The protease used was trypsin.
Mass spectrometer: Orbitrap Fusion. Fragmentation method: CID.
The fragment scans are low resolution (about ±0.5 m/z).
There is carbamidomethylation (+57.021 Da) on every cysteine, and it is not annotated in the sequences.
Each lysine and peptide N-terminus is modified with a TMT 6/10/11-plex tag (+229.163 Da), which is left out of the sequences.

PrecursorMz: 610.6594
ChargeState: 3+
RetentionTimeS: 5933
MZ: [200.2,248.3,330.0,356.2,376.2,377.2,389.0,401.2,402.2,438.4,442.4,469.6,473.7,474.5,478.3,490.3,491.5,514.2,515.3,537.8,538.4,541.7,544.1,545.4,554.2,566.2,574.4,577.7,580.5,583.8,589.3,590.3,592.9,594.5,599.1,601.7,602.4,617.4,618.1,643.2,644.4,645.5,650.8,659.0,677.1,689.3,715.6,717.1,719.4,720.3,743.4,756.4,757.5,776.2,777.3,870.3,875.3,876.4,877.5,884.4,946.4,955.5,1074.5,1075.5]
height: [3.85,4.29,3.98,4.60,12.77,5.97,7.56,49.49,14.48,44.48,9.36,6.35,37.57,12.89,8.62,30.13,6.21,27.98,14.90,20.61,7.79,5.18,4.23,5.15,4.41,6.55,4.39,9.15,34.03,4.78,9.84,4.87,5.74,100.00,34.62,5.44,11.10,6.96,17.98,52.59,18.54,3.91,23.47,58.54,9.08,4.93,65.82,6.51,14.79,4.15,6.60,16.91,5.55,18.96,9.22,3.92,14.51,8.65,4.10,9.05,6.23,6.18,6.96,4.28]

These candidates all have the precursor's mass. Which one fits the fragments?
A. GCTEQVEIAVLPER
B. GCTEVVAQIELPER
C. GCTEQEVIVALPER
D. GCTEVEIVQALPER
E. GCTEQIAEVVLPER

GCTEVVAQIELPER (B).

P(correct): 99%
Explained peaks: 401.2 -> y3 +PER | 514.2 -> y4 +L | 643.2 -> y5 +E | 756.4 -> y6 +I | 884.4 -> y7 +Q | 955.5 -> y8 +A | 478.3 -> y8 2+ | 577.7 -> y10 2+ +VV | 677.1 -> b4 | 776.2 -> b5 +V | 875.3 -> b6 +V | 946.4 -> b7 +A | 473.7 -> b7 2+ | 1074.5 -> b8 +Q | 537.8 -> b8 2+ | 594.5 -> b9 2+ +I | 659.0 -> b10 2+ +E | 715.6 -> b11 2+ +L | 402.2 -> y3 isotope | 644.4 -> y5 isotope | 757.5 -> y6 isotope | 777.3 -> b5 isotope | 876.4 -> b6 isotope | 1075.5 -> b8 isotope